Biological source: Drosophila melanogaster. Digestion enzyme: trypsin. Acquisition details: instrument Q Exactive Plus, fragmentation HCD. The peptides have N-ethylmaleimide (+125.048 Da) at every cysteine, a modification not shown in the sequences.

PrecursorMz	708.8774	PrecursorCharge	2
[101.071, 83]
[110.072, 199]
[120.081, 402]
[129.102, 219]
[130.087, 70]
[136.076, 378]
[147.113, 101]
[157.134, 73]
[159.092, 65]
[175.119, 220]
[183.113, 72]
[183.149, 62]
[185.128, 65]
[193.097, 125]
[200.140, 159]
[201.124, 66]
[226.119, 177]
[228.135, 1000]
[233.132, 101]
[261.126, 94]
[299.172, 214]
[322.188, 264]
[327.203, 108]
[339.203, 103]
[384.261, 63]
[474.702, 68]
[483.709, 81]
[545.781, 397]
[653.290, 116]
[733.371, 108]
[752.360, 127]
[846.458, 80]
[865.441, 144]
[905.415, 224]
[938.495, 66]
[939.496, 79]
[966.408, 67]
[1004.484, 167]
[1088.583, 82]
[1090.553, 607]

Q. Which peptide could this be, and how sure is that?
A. LNVPQLVSEDFR
Assignment confidence: 0.99

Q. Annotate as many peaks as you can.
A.
b_2	228.135
y_9	1090.553
imm F	120.081
y_9^2	545.781
y_2	322.188
y_1	175.119
int(PQ)	226.119
a_2	200.140
y_7	865.441
y_6	752.360
y_5	653.290
b_3	327.203
int(PQL)	339.203
imm Q	101.071

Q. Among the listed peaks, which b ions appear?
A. b2 and b3.

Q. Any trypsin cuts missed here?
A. It has none.